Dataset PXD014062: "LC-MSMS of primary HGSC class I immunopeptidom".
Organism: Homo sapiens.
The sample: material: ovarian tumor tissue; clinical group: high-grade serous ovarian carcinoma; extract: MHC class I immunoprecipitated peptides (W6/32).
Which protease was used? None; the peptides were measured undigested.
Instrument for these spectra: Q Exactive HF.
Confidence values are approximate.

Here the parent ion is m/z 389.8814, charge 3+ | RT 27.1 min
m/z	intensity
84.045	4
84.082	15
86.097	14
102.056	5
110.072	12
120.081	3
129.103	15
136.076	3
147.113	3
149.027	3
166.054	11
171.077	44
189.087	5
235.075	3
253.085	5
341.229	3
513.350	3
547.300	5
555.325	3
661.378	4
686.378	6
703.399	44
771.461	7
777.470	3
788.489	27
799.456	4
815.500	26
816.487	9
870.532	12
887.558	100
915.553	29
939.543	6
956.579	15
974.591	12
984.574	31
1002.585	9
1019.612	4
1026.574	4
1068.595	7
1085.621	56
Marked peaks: 887.558 -> a7, 703.399 -> b5, 984.574 -> b8-18, 915.553 -> b7, 788.489 -> a6, 84.082 -> Imm-K-17, 86.097 -> Imm-L/I, 974.591 -> a8, 166.054 -> y1, 1002.585 -> b8, 816.487 -> b6, 686.378 -> b5-17, 189.087 -> y2-64, 253.085 -> y2, 547.300 -> b4, 102.056 -> y1-64, 799.456 -> b6-17, 235.075 -> y2-18, 120.081 -> Imm-F
ID: RFKDRIVSM(ox)
How sure: 0.99
Mods: oxidation on M9 | Molecular formula: C50H86N16O14S | Calculated mass: 1166.6230 Da | Precursor mass error: -0.5 ppm | Share of listed intensity explained: 59% | Cleavages seen: 5 of 8 | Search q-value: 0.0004 | Neutral mass: 1166.622 Da